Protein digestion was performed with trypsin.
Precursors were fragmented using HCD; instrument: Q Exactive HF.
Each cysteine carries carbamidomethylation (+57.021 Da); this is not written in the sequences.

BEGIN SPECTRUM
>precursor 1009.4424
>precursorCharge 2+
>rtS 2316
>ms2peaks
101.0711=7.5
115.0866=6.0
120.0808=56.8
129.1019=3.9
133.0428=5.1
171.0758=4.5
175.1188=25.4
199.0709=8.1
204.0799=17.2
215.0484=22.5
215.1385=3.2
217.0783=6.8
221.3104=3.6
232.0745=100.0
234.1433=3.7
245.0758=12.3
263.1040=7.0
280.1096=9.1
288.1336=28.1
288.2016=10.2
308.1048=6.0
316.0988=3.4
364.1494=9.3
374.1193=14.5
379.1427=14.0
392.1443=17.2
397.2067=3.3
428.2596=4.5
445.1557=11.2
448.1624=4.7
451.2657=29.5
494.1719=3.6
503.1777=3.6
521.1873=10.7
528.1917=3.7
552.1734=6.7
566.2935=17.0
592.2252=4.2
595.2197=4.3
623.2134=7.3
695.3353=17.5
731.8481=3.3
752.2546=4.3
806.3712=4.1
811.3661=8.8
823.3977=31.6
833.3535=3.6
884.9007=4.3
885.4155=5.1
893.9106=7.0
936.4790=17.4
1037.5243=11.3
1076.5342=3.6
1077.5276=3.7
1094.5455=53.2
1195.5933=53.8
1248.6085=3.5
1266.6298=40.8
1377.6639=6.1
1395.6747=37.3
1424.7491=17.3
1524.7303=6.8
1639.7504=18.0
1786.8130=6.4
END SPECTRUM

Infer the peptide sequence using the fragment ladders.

The neutral mass of the precursor (m/z 1009.4424, 2+) is 2016.870 Da.

The y-ion series, read from the C-terminus, with a start of 19.018 (water plus a proton):
y1 175.1188: +156.1010 = R
y2 288.2016: +113.0828 = L/I
y3 451.2657: +163.0641 = Y
y4 566.2935: +115.0278 = D
y5 695.3353: +129.0418 = E
y6 823.3977: +128.0624 = Q
y7 936.4790: +113.0813 = L/I
y8 1037.5243: +101.0453 = T
y9 1094.5455: +57.0212 = G
y10 1195.5933: +101.0478 = T
y11 1266.6298: +71.0365 = A
y12 1395.6747: +129.0449 = E
y14 1639.7504: +244.0757 = possibly D + E, or M(+15.99) + P
y15 1786.8130: +147.0626 = F
Last y ion to MH+: 231.06 = possibly A + C(+57.02)

b-ion series, N-terminus onward, starting at 1.007 (a proton):
b2 232.0745: +231.0672 = possibly A + C(+57.02)
b3 379.1427: +147.0682 = F
b4 494.1719: +115.0292 = D
b5 623.2134: +129.0415 = E
b6 752.2546: +129.0412 = E

Sequence with mass gaps: [gap 231.0672]FDEEATGTLQEDYLR. L is written for L/I.

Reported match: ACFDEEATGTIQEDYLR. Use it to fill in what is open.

AC(cam) weighs 231.068, for the gap of 231.0672.
Its calculated mass is 2016.873 Da, and the precursor gives 2016.870.

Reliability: 99%
Fragment annotation: 101.07 [Imm-Q]; 120.08 [Imm-F]; 133.04 [Imm-C(cam)]; 175.12 [y(1)]; 204.08 [a(2)]; 215.14 [int. TI]; 232.07 [b(2)]; 245.08 [int. DE]; 263.10 [int. FD]; 280.11 [int. CF-CO]; 288.20 [y(2)]; 308.10 [int. CF]; 374.12 [int. DEE]; 379.14 [b(3)]; 392.14 [int. FDE]; 445.16 [int. DEEA]; 451.27 [y(3)]; 494.17 [b(4)]; 521.19 [int. FDEE]; 552.17 [int. CFDE]; 566.29 [y(4)]; 595.22 [a(5)]; 623.21 [b(5)]; 695.34 [y(5)]; 752.25 [b(6)]; 806.37 [y(6)-NH3]; 811.37 [y(14)-H2O^2]; 823.40 [y(6)]; 884.90 [y(15)-H2O^2]; 893.91 [y(15)^2]; 936.48 [y(7)]; 1037.52 [y(8)]; 1076.53 [y(9)-H2O]; 1077.53 [y(9)-NH3]; 1094.55 [y(9)]; 1195.59 [y(10)]; 1266.63 [y(11)]; 1377.66 [y(12)-H2O]; 1395.67 [y(12)]; 1639.75 [y(14)]; 1786.81 [y(15)]